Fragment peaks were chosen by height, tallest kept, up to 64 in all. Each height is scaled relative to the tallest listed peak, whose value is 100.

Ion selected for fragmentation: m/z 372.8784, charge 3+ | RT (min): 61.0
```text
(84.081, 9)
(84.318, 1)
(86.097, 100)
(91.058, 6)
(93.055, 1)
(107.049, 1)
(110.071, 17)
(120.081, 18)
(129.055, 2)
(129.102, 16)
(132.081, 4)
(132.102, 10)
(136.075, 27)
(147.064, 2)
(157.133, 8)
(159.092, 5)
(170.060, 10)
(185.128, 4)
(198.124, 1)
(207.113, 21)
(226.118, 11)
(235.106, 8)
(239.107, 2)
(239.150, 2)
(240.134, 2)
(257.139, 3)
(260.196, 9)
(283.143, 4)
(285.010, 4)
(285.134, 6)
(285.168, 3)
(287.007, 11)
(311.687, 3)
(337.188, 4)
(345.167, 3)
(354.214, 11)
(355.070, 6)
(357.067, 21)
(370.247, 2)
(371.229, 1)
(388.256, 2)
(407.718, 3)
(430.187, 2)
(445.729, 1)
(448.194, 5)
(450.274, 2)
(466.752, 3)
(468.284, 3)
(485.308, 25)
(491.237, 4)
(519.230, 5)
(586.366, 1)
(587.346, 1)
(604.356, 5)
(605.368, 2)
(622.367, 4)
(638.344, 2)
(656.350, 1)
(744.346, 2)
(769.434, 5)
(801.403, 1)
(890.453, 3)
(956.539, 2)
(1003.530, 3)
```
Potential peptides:
  IAYFHPQKL [near certain]
Modifications: none; Calculated mass: 1115.6128 Da; Mass error: +0.5 ppm; Explained intensity: 69%; Cleavages seen: 8 of 8; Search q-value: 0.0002; Protein match: tRNA (uracil-5-)-methyltransferase homolog A (TRMT2A, Q8IZ69); Protein's organism: Homo sapiens; Stretches of unproven order: none
Annotated peaks:
132.102 y1
260.196 y2
388.256 y3
485.308 y4
622.367 y5
311.687 y5^2
769.434 y6
466.752 y7^2
1003.530 y8
185.128 b2
370.247 y3-H2O
371.229 y3-NH3
468.284 y4-NH3
157.133 a2
198.124 internal PQ-CO
207.113 internal AY-CO
226.118 internal PQ
235.106 internal AY
257.139 internal FH-CO
285.134 internal FH
354.214 internal PQK
448.194 internal YFH
519.230 internal AYFH
84.081 Imm-K-NH3
86.097 Imm-L/I
110.071 Imm-H
120.081 Imm-F
136.075 Imm-Y

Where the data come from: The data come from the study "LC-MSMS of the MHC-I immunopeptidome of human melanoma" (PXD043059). The sample derives from Homo sapiens. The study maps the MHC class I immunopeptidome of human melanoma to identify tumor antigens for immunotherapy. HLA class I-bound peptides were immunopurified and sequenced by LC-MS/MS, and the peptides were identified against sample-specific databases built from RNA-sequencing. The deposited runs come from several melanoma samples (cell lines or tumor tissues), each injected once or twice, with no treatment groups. Sample details: extract: MHC class I immunoprecipitated peptides. No protease step here; the peptides were measured undigested. Acquired on orbitrap.